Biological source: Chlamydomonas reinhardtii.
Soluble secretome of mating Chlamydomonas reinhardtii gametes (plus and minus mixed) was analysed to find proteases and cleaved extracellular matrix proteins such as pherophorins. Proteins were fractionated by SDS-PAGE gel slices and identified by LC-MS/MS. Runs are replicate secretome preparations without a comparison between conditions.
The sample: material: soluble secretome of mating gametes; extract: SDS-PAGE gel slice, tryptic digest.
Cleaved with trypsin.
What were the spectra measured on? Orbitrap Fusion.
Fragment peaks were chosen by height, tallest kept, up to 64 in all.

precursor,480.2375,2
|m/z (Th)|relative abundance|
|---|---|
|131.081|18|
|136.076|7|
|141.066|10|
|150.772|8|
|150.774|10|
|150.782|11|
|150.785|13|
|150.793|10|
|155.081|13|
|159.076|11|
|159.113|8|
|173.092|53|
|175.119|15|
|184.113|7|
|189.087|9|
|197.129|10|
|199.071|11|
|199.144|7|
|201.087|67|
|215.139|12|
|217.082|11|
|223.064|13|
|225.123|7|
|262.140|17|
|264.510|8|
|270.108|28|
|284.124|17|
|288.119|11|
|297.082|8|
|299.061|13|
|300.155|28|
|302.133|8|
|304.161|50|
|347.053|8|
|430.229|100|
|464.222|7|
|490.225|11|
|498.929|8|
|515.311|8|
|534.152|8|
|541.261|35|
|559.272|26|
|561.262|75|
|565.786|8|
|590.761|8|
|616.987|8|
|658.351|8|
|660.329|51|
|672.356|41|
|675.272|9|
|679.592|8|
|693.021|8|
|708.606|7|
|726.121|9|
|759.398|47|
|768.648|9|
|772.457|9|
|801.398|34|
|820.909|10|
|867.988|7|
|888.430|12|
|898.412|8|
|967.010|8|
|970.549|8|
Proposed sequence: ASELEPADK, 99%
PTMs: none
Formula: C40H66N10O17
Precursor error: -0.3 ppm
Explained intensity: 32%
Bonds covered: 6 of 8
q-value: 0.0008
Organism: Chlamydomonas reinhardtii
Stretches of unproven order: P6-A7, D8-K9
Fragment assignments: 131.081 a2; 141.066 b2-H2O; 159.076 b2; 262.140 y2; 270.108 b3-H2O; 284.124 int(PAD); 288.119 b3; 430.229 y4; 541.261 y5-H2O; 559.272 y5; 672.356 y6; 801.398 y7; 888.430 y8